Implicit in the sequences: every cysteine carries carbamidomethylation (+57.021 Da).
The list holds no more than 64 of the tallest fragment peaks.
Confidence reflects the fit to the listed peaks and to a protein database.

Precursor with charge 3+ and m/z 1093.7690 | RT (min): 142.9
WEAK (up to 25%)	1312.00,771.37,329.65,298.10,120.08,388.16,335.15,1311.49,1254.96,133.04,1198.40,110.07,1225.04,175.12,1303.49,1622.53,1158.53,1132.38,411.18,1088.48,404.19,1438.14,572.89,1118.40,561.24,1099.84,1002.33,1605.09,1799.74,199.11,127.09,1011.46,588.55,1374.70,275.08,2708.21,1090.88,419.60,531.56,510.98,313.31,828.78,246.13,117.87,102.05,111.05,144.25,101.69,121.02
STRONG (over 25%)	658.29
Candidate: HCIGEDECMCSGDAQEEINCLLPPECR (90%)
Mods: only the fixed ones
Mass error: -0.4 ppm
Explained intensity: 69%
Backbone bonds with an ion: 12 of 26
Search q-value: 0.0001
Identified fragments: 102.05 is immonium E, 110.07 is immonium H, 133.04 is immonium C(cam), 175.12 is y1+, 275.08 is internal-NC, 298.10 is b2+, 329.65 is y5++, 335.15 is y2+, 388.16 is internal-INC, 411.18 is b3+, 561.24 is y4+, 658.29 is y5+, 771.37 is y6+, 1118.40 is b19++, 1132.38 is b9+, 1158.53 is y9+, 1198.40 is b20++, 1254.96 is b21++, 1311.49 is b22++, 1312.00 is b22++ isotope, 1622.53 is b14+

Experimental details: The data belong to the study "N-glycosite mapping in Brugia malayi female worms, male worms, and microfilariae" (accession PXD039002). Sample from Brugia malayi. Recorded for this sample: material: whole worms; time: adult male; treatment: PNGase F deglycosylation in 18O water; extract: total tryptic peptides (no enrichment). Proteins were cut into peptides with trypsin. The mass spectrometer used for acquisition was Q Exactive.